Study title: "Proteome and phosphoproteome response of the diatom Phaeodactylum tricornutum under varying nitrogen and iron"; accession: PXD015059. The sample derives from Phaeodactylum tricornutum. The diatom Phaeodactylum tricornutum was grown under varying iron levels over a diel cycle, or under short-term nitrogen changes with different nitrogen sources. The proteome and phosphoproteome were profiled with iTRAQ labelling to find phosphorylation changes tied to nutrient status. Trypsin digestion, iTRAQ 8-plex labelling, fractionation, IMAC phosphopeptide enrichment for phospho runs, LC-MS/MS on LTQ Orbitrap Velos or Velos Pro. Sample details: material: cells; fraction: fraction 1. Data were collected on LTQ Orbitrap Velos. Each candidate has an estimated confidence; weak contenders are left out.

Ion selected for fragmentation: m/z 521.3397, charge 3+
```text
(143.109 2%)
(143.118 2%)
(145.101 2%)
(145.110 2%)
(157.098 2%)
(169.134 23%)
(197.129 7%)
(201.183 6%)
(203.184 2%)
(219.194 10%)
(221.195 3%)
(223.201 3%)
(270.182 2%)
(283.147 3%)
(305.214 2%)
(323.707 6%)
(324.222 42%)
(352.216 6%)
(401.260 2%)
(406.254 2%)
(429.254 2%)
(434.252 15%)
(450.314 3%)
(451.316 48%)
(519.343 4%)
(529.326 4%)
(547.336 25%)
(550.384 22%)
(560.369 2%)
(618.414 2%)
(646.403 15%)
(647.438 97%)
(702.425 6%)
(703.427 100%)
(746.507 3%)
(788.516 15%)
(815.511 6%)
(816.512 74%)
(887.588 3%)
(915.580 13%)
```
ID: (+304.21)-ELVGLVPVK(+304.21) - firm, 99%
Modified residues: an iTRAQ 8-plex tag on the N-terminus and an iTRAQ 8-plex tag on K9 | Calculated monoisotopic mass: 1561.0064 Da | Error: -5.9 ppm | Matched intensity: 88% | Measured neutral mass: 1560.997 Da | Order taken from the database: none
Marked peaks:
ion	m/z
int VG	157.098
int VP-CO	169.134
int VP	197.129
int LVG	270.182
tag ion	305.214
y3²⁺	324.222
a1	406.254
b1	434.252
y1	451.316
a2	519.343
b2-H2O	529.326
b2	547.336
y2	550.384
a3	618.414
b3	646.403
y3	647.438
b4	703.427
y4	746.507
a5	788.516
b5	816.512
a6	887.588
b6	915.580